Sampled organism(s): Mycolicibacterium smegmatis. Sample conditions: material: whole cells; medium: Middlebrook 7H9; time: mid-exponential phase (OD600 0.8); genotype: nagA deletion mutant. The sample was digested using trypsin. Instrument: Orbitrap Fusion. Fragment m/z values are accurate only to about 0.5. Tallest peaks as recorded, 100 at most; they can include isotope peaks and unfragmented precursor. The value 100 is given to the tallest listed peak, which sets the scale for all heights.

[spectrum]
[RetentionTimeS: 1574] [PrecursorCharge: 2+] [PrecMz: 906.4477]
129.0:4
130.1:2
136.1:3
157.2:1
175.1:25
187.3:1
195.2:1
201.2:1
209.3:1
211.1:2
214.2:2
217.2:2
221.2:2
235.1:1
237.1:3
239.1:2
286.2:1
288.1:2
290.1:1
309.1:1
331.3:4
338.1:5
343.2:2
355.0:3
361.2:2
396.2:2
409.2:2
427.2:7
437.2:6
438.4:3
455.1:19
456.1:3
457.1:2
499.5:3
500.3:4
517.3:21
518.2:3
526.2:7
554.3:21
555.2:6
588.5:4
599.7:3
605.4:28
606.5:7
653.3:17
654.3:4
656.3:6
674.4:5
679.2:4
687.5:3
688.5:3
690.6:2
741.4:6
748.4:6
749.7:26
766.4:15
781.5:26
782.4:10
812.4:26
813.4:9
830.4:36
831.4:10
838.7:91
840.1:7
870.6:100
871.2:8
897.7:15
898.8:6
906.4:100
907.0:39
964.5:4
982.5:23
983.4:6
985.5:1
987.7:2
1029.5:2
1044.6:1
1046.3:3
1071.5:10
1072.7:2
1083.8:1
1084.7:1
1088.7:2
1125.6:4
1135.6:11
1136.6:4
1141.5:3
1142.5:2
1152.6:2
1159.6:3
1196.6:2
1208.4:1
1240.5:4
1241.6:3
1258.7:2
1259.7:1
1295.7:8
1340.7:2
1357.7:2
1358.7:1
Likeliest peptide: SETHVVITDPTDGERR
Est. probability: 99%
Close rivals: none
Molecular formula: C74H122N24O29
Explained intensity: 34%
Backbone bonds with an ion: 8 of 15
Protein: Phosphoenolpyruvate transferase (fbiA, A0QTG2)
Taxon: Mycolicibacterium smegmatis
Observed mass: 1810.881 Da
Residues the ladder does not order: S1-H4, T8-D9, P10-D12, G13-E14
Peak labels: 175.1 y1, 331.3 y2, 427.2 a4, 437.2 b4-H2O, 455.1 b4, 456.1 b4+i, 500.3 y4-NH3, 517.3 y4, 518.2 y4+i, 526.2 a5, 554.3 b5, 555.2 b5+i, 653.3 b6, 654.3 b6+i, 748.4 b7-H2O, 766.4 b7, 812.4 y7-H2O, 830.4 y7, 831.4 y7+i, 897.7 precursor-H2O²⁺, 964.5 b9-H2O, 982.5 b9, 983.4 b9+i, 1029.5 y9-NH3, 1141.5 y10-H2O, 1159.6 y10, 1240.5 y11-H2O, 1258.7 y11, 1259.7 y11+i, 1295.7 b12, 1340.7 y12-NH3